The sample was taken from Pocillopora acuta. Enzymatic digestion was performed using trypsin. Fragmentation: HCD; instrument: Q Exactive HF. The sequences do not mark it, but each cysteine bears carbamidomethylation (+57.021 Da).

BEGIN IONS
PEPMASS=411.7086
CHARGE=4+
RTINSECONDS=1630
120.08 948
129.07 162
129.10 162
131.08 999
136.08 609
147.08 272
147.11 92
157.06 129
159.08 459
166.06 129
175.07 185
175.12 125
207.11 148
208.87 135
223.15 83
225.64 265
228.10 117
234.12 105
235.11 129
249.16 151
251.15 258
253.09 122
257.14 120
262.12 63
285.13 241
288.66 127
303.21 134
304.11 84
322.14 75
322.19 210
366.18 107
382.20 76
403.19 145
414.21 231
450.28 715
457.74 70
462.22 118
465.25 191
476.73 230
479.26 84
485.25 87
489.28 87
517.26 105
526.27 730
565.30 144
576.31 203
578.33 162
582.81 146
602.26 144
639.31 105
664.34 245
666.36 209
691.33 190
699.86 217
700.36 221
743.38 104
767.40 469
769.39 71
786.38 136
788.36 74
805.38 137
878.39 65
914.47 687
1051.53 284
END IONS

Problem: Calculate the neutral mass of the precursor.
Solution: Evaluating 4 × (m/z − 1.00728) gives 1642.805 Da.

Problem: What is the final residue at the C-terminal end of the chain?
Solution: That is lysine (K).

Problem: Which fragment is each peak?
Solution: [(147.11, "y1"), (303.21, "y2"), (450.28, "y3"), (225.64, "y3++"), (565.30, "y4"), (666.36, "y5"), (767.40, "y6"), (914.47, "y7"), (457.74, "y7++"), (1051.53, "y8"), (526.27, "y8++"), (582.81, "y9++"), (664.34, "y10++"), (699.86, "y11++"), (743.38, "y12++"), (159.08, "b2"), (129.10, "y1-H2O"), (517.26, "y8-H2O++"), (228.10, "b3-H2O"), (131.08, "a2"), (147.08, "internal SS-CO"), (157.06, "internal SS-H2O"), (175.07, "internal SS"), (207.11, "internal AY-CO"), (223.15, "internal IH-CO"), (235.11, "internal AY"), (251.15, "internal IH"), (257.14, "internal HF-CO"), (285.13, "internal HF"), (322.14, "internal SAY"), (414.21, "internal YIH"), (485.25, "internal AYIH"), (120.08, "imm(F)"), (136.08, "imm(Y)"), (700.36, "y11++ iso1")]

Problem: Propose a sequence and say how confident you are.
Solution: ASSAYIHFTTDFRK
How sure: high

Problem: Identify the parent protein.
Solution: HMG box domain-containing protein (pdam_00008714, A0A3M6TG64, Pocillopora damicornis), residues 44 to 57; the same sequence is also encoded elsewhere (other genes: 1).

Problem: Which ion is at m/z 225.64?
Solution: Ion y3++ is the peak at m/z 225.64: the last 3 residues (FRK), charge 2+.

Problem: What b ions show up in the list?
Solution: b2.

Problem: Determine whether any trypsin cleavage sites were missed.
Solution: The peptide has 1, after R13.